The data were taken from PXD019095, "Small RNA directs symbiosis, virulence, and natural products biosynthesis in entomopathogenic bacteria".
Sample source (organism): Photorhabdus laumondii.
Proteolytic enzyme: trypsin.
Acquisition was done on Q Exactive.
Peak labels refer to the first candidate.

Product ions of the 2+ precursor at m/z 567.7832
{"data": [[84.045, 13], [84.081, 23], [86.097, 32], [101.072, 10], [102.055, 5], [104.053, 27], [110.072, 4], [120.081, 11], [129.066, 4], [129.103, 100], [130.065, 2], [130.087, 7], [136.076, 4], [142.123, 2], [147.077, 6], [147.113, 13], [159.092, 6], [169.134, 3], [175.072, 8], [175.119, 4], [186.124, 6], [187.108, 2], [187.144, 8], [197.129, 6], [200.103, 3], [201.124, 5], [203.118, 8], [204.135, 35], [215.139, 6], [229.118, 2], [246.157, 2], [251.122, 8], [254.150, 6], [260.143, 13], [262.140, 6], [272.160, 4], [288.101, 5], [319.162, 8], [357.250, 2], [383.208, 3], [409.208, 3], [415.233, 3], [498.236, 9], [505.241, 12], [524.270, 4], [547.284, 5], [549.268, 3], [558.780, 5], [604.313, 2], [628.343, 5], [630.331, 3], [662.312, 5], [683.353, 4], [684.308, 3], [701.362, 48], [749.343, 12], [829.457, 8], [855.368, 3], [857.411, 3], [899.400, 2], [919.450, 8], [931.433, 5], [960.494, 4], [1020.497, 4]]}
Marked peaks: 147.113 (y1 +K) | 204.135 (y2 +G) | 319.162 (y3 +N[Deamidated]) | 505.241 (y4 +W) | 604.313 (y5 +V) | 701.362 (y6 +P) | 829.457 (y7 +K) | 415.233 (y7^2+) | 960.494 (y8 +M) | 524.270 (y9^2+ +S) | 175.072 (b2 +SS) | 630.331 (b6) | 931.433 (b8 +WN[Deamidated]) | 129.103 (y1-H2O) | 130.087 (y1-NH3) | 186.124 (y2-H2O) | 187.108 (y2-NH3) | 288.101 (b3-H2O) | 147.077 (a2) | 558.780 (precursor-H2O^2+) | 383.208 (internal-PVW) | 498.236 (internal-PVWN[Deamidated]) | 84.081 (immonium K-NH3) | 104.053 (immonium M) | 159.092 (immonium W)
Putative peptide: SSMKPVWN[Deamidated]GK (almost certain)
Modified residues: deamidation on N8 | Molecular formula: C50H79N13O15S | Precursor error: -1.8 ppm | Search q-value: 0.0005 | Species: Photorhabdus laumondii | Residues the ladder does not order: none